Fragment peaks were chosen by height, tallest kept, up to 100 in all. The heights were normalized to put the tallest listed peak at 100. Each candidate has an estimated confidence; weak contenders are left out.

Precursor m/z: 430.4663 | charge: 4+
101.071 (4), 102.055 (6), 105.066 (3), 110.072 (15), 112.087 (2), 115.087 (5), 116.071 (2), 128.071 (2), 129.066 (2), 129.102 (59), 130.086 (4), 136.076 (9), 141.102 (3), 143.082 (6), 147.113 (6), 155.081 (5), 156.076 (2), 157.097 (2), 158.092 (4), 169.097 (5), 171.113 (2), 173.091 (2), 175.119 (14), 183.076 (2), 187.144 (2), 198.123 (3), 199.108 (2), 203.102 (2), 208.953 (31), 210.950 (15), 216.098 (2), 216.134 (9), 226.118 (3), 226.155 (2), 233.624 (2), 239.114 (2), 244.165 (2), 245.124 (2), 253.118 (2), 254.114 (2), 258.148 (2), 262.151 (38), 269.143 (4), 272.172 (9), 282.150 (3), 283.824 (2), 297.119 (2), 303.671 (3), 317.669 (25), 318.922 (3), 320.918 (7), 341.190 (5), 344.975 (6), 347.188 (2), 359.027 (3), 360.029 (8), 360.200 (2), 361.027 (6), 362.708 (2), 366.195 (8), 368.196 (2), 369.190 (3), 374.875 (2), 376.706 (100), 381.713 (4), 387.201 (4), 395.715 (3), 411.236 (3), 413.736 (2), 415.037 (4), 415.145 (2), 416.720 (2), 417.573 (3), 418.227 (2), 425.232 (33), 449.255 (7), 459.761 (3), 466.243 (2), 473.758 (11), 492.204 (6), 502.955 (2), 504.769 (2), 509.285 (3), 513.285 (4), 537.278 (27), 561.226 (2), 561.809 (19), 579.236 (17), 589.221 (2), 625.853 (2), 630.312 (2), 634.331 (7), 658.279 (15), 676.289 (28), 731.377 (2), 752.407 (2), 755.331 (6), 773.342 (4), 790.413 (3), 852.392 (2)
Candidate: SKPDRPAPPPPSDDSR, probability 99%
Monoisotopic mass: 1717.8384 Da; Precursor error: -1.3 ppm; Share of listed intensity explained: 52%; Bonds covered: 11 of 15; From protein: Transcription initiation factor IIE subunit beta (TfIIEbeta, O96881); Location: 26-41; Protein's organism: Drosophila melanogaster; Precursor neutral mass: 1717.836 Da; Order not fixed by the main ion series: S1-K2, D4-P6
Matched peaks: {"b7^2": 376.706, "y2": 262.151, "b8^2": 425.232, "y6": 676.289, "int. PDRPA": 537.278, "b11-H2O^2": 561.809, "y5": 579.236, "y6-H2O": 658.279, "y1": 175.119, "b9^2": 473.758, "b2": 216.134, "int. PDRPAP": 634.331, "y7-H2O": 755.331, "y4": 492.204, "b6^2": 341.190, "int. PA": 169.097, "y1-NH3": 158.092, "y7": 773.342, "int. PDR": 369.190, "b2-H2O": 198.123, "int. PA-CO": 141.102, "b7-NH3^2": 368.196, "y2-NH3": 245.124, "imm(R-NH3)": 112.087, "b8-NH3^2": 416.720, "int. PDRP": 466.243, "int. PSDD": 415.145, "b8^3": 283.824, "b3^2": 157.097, "y5-H2O": 561.226, "int. KP": 226.155, "y8-H2O": 852.392, "b2-NH3": 199.108, "b7": 752.407}

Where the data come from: The biological material was derived from Drosophila melanogaster. Protease for the digest: trypsin. Acquisition details: instrument Q Exactive, fragmentation HCD.